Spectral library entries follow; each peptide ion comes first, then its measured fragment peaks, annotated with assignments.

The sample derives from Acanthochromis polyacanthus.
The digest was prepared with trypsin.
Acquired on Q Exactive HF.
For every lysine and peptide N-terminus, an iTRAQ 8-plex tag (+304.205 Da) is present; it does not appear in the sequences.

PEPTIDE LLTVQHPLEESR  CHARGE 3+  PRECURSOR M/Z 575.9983
Mz 101.071 Int 11.9 <imm. Q>; Mz 102.055 Int 3.6 <imm. E>; Mz 110.072 Int 100.0 <imm. H>; Mz 112.087 Int 3.4 <imm. R-NH3>; Mz 130.068 Int 7.8; Mz 136.076 Int 11.6;
Mz 139.086 Int 7.8; Mz 141.092 Int 3.2; Mz 141.102 Int 10.5; Mz 143.100 Int 19.1; Mz 145.099 Int 3.5; Mz 145.111 Int 13.3;
Mz 147.108 Int 16.5; Mz 149.116 Int 10.7; Mz 157.097 Int 10.2; Mz 158.080 Int 3.7; Mz 158.093 Int 3.6 <y1-NH3+>; Mz 159.104 Int 7.8;
Mz 160.088 Int 20.8; Mz 161.111 Int 28.2; Mz 162.094 Int 13.6; Mz 163.098 Int 18.5; Mz 163.111 Int 9.5; Mz 165.118 Int 10.1;
Mz 166.102 Int 17.3; Mz 175.119 Int 27.6 <y1+>; Mz 183.149 Int 10.7; Mz 187.089 Int 7.1; Mz 201.183 Int 35.8; Mz 203.183 Int 7.4;
Mz 205.190 Int 12.6; Mz 211.143 Int 8.8; Mz 219.194 Int 24.8; Mz 221.194 Int 7.6; Mz 223.201 Int 8.1; Mz 235.118 Int 2.8;
Mz 246.155 Int 3.0; Mz 253.080 Int 4.0; Mz 255.086 Int 3.4; Mz 257.092 Int 3.8; Mz 259.093 Int 3.1; Mz 262.151 Int 18.7 <y2+>;
Mz 305.209 Int 18.2; Mz 323.217 Int 3.0; Mz 374.231 Int 2.7; Mz 391.192 Int 3.3 <y3+>; Mz 401.215 Int 7.9; Mz 418.295 Int 27.6 <b1+>;
Mz 434.253 Int 7.2; Mz 451.317 Int 17.2; Mz 520.235 Int 4.2 <y4+>; Mz 531.376 Int 13.8 <b2+>; Mz 533.321 Int 9.3; Mz 587.277 Int 9.8;
Mz 614.416 Int 13.1 <b3-H2O+>; Mz 632.430 Int 17.8 <b3+>; Mz 633.318 Int 7.3 <y5+>; Mz 713.485 Int 3.6 <b4-H2O+>; Mz 730.373 Int 47.8 <y6+>; Mz 730.507 Int 3.8;
Mz 859.556 Int 13.6 <b5+>; Mz 861.499 Int 2.7; Mz 862.487 Int 4.0; Mz 867.423 Int 8.7 <y7+>
Est. probability: 99%

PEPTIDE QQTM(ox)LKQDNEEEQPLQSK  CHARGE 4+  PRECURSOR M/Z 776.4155
Mz 101.071 Int 20.2 <imm. Q>; Mz 102.055 Int 7.5 <imm. E>; Mz 110.072 Int 8.1; Mz 139.087 Int 23.6; Mz 141.093 Int 8.3; Mz 141.103 Int 21.0;
Mz 143.100 Int 55.6; Mz 145.110 Int 56.0; Mz 147.108 Int 29.6; Mz 148.079 Int 7.8; Mz 149.117 Int 22.7; Mz 157.097 Int 11.3;
Mz 159.104 Int 16.8; Mz 160.088 Int 28.0; Mz 161.111 Int 43.3; Mz 162.095 Int 31.2; Mz 163.098 Int 40.1; Mz 163.111 Int 8.6;
Mz 165.118 Int 15.8; Mz 166.102 Int 19.4; Mz 175.119 Int 24.7; Mz 183.149 Int 31.4; Mz 187.090 Int 16.2; Mz 201.183 Int 99.2;
Mz 203.184 Int 17.4; Mz 205.190 Int 34.5; Mz 211.145 Int 14.4; Mz 219.194 Int 100.0; Mz 221.194 Int 16.2; Mz 223.201 Int 34.5;
Mz 259.094 Int 10.5; Mz 265.140 Int 44.9; Mz 305.210 Int 44.5 <whole tag>; Mz 320.222 Int 7.9; Mz 322.237 Int 41.8; Mz 323.219 Int 14.3;
Mz 339.202 Int 15.1; Mz 368.224 Int 41.0; Mz 379.298 Int 11.0; Mz 390.205 Int 14.5; Mz 418.298 Int 8.0; Mz 420.239 Int 23.1;
Mz 433.269 Int 21.2 <b1+>; Mz 438.775 Int 12.7 <y5++>; Mz 451.317 Int 46.6 <y1+>; Mz 483.327 Int 34.0; Mz 538.348 Int 60.7 <y2+>; Mz 561.333 Int 7.3 <b2+>;
Mz 639.396 Int 8.3; Mz 648.395 Int 8.9 <y3-H2O+>; Mz 649.383 Int 26.7 <y3-NH3+>; Mz 662.380 Int 14.8 <b3+>; Mz 666.408 Int 32.1 <y3+>; Mz 677.903 Int 9.4 <b6++>;
Mz 708.390 Int 7.4; Mz 754.765 Int 9.4; Mz 767.438 Int 7.8; Mz 779.494 Int 7.7 <y4+>; Mz 876.547 Int 21.8 <y5+>; Mz 922.962 Int 37.4;
Mz 1011.022 Int 8.3; Mz 1050.030 Int 7.1 <b12++>; Mz 1082.070 Int 8.1 <y13-H2O++>; Mz 1114.064 Int 8.6 <b13++>
Est. probability: 99%